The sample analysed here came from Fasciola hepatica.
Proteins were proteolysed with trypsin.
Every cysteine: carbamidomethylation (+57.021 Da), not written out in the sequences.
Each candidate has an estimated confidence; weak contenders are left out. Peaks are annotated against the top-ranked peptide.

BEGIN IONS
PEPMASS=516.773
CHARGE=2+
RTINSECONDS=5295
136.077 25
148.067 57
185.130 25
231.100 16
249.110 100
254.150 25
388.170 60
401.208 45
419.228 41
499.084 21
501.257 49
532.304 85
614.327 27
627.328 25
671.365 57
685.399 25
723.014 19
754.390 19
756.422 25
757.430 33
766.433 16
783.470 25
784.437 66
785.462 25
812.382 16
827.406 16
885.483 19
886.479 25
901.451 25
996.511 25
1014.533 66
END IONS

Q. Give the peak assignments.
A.
mz,ion
185.130,b2
231.100,y2-H2O
249.110,y2
388.170,int. ACGV
401.208,y4-H2O
501.257,b5
532.304,y5
614.327,b6
671.365,b7
766.433,b8-H2O
784.437,b8
885.483,b9
901.451,y9-H2O

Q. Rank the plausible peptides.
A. LACGVIGLTE
Assignment confidence: firm

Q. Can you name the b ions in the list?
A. b2, b5, b6, b7, b8 and b9.

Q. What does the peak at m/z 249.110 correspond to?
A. At m/z 249.110 the ion is y2, which denotes the last 2 residues (TE), charge 1+.

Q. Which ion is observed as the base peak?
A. m/z: 249.110 | Ion: y2 | Description: the last 2 residues (TE), charge 1+